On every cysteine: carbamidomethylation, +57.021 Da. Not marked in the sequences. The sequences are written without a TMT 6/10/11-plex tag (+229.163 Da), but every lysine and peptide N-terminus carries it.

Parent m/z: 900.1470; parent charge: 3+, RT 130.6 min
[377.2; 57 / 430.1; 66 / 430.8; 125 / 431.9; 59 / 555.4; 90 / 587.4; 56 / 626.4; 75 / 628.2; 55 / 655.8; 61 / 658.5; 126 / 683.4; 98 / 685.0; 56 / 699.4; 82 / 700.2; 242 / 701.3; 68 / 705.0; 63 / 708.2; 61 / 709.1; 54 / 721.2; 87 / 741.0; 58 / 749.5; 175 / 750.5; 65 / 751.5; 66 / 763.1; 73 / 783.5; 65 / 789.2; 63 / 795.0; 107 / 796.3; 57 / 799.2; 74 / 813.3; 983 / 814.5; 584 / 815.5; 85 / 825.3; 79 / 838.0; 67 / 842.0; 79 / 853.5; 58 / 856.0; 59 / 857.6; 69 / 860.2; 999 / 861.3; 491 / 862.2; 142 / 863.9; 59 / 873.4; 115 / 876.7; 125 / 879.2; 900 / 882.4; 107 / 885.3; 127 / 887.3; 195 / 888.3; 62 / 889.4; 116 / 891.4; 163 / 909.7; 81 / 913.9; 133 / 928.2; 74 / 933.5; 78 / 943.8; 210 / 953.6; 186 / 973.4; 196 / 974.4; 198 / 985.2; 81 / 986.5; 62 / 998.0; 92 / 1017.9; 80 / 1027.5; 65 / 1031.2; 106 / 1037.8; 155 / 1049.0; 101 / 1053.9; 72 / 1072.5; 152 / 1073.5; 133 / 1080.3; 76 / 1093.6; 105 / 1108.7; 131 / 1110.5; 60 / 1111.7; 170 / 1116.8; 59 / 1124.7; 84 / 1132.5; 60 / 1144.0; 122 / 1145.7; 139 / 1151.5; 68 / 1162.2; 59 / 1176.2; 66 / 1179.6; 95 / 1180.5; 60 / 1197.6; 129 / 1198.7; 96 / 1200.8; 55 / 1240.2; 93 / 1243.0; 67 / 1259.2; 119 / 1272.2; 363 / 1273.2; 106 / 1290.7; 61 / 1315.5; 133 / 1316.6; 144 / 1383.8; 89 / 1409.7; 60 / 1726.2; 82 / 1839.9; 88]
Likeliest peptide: M[Oxidation]PILIPSLSWGGEVIPHAAAQEH [98%]
Modified residues: oxidation on M1 | Formula: C120[13C]4H193N30[15N]O34S | Calculated mass: 2697.4151 Da | Precursor mass error: +1.5 ppm | Share of listed intensity explained: 45% | Backbone bonds with an ion: 13 of 22 | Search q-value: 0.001 | From protein: Bile acid-CoA:amino acid N-acyltransferase (Baat, Q91X34) | Residues: 377-399 | Peptide ends: one end was not made by the enzyme | Order taken from the database: M1-L4, P6-L8, H17-A20, Q21-E22
Fragment matches: 763.1: y7; 860.2: y8; 430.8: y8(2+); 973.4: y9; 1072.5: y10; 1315.5: y13; 658.5: y13(2+); 751.5: y14(2+); 795.0: y15(2+); 943.8: y18(2+); 700.2: b4; 813.3: b5; 1110.5: b8; 1197.6: b9; 1383.8: b10; 721.2: b11(2+); 749.5: b12(2+); 1144.0: b20(2+); 1272.2: b22(2+); 1179.6: b9-H2O; 882.4: a6; 701.3: b4+i; 814.5: b5+i; 861.3: y8+i; 1180.5: b9-H2O+i; 1198.7: b9+i

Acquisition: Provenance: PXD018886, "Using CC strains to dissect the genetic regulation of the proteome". The sample originates from Mus musculus. The digestion used trypsin. Instrument: Orbitrap Fusion Lumos (fragmentation by CID). MS2 resolution: low (0.5 m/z tolerance).